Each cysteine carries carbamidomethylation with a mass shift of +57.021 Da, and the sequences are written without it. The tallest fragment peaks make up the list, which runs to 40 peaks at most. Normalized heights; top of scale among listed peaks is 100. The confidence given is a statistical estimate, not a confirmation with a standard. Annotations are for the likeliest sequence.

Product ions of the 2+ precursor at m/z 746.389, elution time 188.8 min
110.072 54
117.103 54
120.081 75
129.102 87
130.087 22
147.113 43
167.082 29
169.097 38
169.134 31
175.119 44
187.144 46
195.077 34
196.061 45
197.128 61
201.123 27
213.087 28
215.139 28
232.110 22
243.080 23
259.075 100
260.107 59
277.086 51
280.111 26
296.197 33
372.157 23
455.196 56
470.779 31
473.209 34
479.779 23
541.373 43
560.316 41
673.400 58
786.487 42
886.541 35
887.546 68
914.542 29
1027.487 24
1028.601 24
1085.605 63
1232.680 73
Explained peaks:
| m/z | ion |
|---|---|
| 120.08 | immonium F |
| 1232.68 | y11+ |
| 1085.61 | y10+ |
| 260.11 | b2+ |
| 673.40 | y6+ |
| 175.12 | y1+ |
| 786.49 | y7+ |
| 560.32 | y5+ |
| 914.54 | y8+ |
| 1028.60 | y9+ |
| 232.11 | a2+ |
Top hit: VCFGNQLLNAVTR
Assignment confidence: 0.99
Other candidates: none
Calculated mass: 1490.7664 Da | Matched intensity: 31% | Bond coverage: 8 of 12 | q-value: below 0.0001 | From protein: Serine aminopeptidase S33 domain-containing protein (MGLL, A0ABI7WSU9) | Protein positions: 273-285 | Protein's organism: Felis catus | Neutral mass: 1490.763 Da

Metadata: The sample derives from Felis catus. Resource study building a PeptideAtlas of the domestic cat proteome from immortalized feline cell lines, several tissues and serum using DDA proteomics. Tissues come from a single healthy cat, acquired as technical replicate runs; the aim is identification coverage, not comparison between groups. The sample: material: brain tissue; health: healthy. The peptides come from proteins digested with trypsin. Acquisition: HCD on Q Exactive HF.